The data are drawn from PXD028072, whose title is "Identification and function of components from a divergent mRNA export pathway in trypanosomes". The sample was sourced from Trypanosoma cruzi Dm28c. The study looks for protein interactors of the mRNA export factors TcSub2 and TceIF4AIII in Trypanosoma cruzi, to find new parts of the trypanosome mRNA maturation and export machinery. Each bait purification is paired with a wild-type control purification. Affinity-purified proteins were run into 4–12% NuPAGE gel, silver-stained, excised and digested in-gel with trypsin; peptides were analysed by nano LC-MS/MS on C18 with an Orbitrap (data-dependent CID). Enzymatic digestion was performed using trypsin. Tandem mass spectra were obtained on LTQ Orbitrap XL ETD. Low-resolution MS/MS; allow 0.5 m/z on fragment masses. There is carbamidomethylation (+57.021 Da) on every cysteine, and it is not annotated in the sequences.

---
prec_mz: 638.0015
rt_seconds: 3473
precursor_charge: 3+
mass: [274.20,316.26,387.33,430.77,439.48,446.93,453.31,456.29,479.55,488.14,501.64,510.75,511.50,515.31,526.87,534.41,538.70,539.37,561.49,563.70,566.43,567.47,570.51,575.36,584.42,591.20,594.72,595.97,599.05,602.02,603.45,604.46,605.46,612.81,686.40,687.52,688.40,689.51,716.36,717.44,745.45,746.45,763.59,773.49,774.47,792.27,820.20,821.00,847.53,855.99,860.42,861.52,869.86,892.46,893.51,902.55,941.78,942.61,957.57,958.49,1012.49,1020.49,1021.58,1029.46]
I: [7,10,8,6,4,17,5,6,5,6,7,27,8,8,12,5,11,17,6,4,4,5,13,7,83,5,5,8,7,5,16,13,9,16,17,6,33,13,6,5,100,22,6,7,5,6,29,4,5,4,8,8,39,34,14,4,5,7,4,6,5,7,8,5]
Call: TARPIFSSCFGGPFLVR 0.99
Modified residues: only the fixed ones
Elemental formula: C88H134N24O22S
Observed mass: 1910.983 Da
Residues whose order the peaks leave open: T1-I5, F14-L15
Annotated peaks:
ion	m/z
y2	274.20
y5²⁺	316.26
y3 or b7²⁺	387.33
b8²⁺	430.77
y8²⁺	446.93
b9²⁺	510.75
y9²⁺	526.87
y4	534.41
b5	539.37
y10²⁺	570.51
b10²⁺	584.42
b11²⁺	612.81
b6	686.40
y6	688.40
y6 M+1	689.51
y7	745.45
y7 M+1	746.45
b7	773.49
b15²⁺	820.20
b8	860.42
b16²⁺	869.86
y8	892.46
y8 M+1	893.51
b9	1020.49